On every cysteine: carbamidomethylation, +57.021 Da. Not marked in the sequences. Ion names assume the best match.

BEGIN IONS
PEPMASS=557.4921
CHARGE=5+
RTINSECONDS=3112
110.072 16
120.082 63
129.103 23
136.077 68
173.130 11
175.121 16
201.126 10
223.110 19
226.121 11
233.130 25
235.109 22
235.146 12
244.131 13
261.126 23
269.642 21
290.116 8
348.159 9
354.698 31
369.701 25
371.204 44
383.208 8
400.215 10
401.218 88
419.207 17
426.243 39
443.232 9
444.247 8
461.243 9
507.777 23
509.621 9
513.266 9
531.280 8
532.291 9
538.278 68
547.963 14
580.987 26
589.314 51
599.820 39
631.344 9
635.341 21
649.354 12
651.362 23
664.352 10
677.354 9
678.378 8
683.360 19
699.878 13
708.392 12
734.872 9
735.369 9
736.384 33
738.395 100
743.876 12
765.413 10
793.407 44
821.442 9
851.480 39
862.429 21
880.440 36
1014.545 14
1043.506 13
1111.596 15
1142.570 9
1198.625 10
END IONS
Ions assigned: H immonium at 110.072 | F immonium at 120.082 | Y immonium at 136.077 | internal-TV-CO at 173.130 | y1 at 175.121 | internal-TV at 201.126 | a2 at 235.109 | internal-DK at 244.131 | y4-NH3++ at 261.126 | y4++ at 269.642 | internal-SPY at 348.159 | y6++ at 369.701 | y9+++ at 371.204 | y3-H2O at 383.208 | y10+++ at 400.215 | y3 at 401.218 | b3 at 419.207 | y7++ at 426.243 | internal-VDKT at 444.247 | internal-SPYI at 461.243 | y8++ at 507.777 | y13+++ at 509.621 | b4 at 532.291 | y4 at 538.278 | y14+++ at 547.963 | y15+++ at 580.987 | b5 at 589.314 | y10++ at 599.820 | y16+++ at 635.341 | y11++ at 649.354 | y5 at 651.362 | y17+++ at 664.352 | y18+++ at 683.360 | y12++ at 699.878 | a6 at 708.392 | b13-H2O++ at 734.872 | b13-NH3++ at 735.369 | b6 at 736.384 | y6 at 738.395 | b13++ at 743.876 | a7 at 765.413 | b7 at 793.407 | y14++ at 821.442 | y7 at 851.480 | b8-H2O at 862.429 | b8 at 880.440 | y8 at 1014.545 | b9 at 1043.506 | y9 at 1111.596 | b10 at 1142.570 | y10 at 1198.625
What it could be:
  DFRLGFGSYVDKTVSPYISIHPER [99%]
Calculated monoisotopic mass: 2782.4079 Da
Precursor error: +5.8 ppm
Intensity explained: 87%
Bonds covered: 20 of 23
Source protein: Integrin beta-8 (ITGB8, P26012)
Order not shown by the fragments: D1-R3, P22-E23

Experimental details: Organism(s): Homo sapiens. Protein cleavage by trypsin. Spectra were acquired by HCD fragmentation.